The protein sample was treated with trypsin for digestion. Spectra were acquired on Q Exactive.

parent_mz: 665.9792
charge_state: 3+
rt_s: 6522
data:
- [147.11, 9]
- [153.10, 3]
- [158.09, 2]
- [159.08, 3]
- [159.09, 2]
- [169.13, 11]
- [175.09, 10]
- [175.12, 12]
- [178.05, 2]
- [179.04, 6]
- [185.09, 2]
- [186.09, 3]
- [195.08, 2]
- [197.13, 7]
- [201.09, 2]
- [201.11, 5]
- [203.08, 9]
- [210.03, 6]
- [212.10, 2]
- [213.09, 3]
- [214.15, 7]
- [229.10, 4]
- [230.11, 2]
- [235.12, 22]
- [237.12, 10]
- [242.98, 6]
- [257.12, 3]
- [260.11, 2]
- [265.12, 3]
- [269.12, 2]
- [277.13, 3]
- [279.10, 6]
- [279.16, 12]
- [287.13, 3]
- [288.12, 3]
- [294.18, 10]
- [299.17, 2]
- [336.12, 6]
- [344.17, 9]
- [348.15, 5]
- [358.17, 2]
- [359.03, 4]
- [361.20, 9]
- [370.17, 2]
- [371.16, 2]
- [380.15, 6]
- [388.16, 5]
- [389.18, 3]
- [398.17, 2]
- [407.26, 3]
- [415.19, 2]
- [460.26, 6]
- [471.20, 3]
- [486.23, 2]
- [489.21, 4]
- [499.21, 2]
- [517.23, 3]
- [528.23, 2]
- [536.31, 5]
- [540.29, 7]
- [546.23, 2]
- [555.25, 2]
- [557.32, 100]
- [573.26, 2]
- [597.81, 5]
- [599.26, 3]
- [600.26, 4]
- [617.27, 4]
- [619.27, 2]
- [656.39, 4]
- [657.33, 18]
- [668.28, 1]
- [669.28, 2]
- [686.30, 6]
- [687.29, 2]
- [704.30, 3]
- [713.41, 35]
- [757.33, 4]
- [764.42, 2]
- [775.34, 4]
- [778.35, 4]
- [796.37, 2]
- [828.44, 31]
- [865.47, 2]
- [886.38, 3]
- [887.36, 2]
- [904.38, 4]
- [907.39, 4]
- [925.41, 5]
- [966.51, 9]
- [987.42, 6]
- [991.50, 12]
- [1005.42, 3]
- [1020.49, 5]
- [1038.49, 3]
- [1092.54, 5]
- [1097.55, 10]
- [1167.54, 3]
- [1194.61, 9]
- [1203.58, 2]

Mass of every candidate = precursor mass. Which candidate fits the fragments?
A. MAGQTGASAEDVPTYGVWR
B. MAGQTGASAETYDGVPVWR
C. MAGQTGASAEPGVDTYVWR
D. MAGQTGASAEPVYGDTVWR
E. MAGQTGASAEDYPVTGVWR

MAGQTGASAETYDGVPVWR, listed as B.

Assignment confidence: 99%
Peak identities: 158.09: y1-NH3, 159.08: internal-TG, 159.09: imm(W), 169.13: internal-VP-CO, 175.09: a2, 175.12: y1, 186.09: internal-GQ, 197.13: internal-VP, 201.09: internal-AE, 203.08: b2, 212.10: internal-QT-H2O, 230.11: internal-QT, 237.12: internal-TY-CO, 257.12: internal-AGQ, 260.11: b3, 265.12: internal-TY, 269.12: internal-GQT-H2O, 279.10: internal-YD, 279.16: y4²⁺, 287.13: internal-GQT, 288.12: internal-SAE, 336.12: internal-YDG, 344.17: y2-NH3, 358.17: internal-AGQT, 361.20: y2, 380.15: internal-TYD, 388.16: b4, 460.26: y3, 471.20: b5-H2O, 489.21: b5, 528.23: b6-H2O, 540.29: y4-NH3, 546.23: b6, 557.32: y4, 599.26: b7-H2O, 617.27: b7, 656.39: y5, 686.30: b8-H2O, 704.30: b8, 713.41: y6, 757.33: b9-H2O, 775.34: b9, 796.37: y15-NH3²⁺, 828.44: y7, 886.38: b10-H2O, 887.36: b10-NH3, 904.38: b10, 987.42: b11-H2O, 991.50: y8, 1005.42: b11, 1092.54: y9, 1203.58: y10-H2O
Likely also present: HPMTTLDELFK, 2+, precursor 666.34. Ions: 147.11: y1, 235.12: b2, 294.18: y2, 407.26: y3, 536.31: y4, 764.42: y6, 865.47: y7, 925.41: b8, 966.51: y8, 1038.49: b9, 1097.55: y9, 1194.61: y10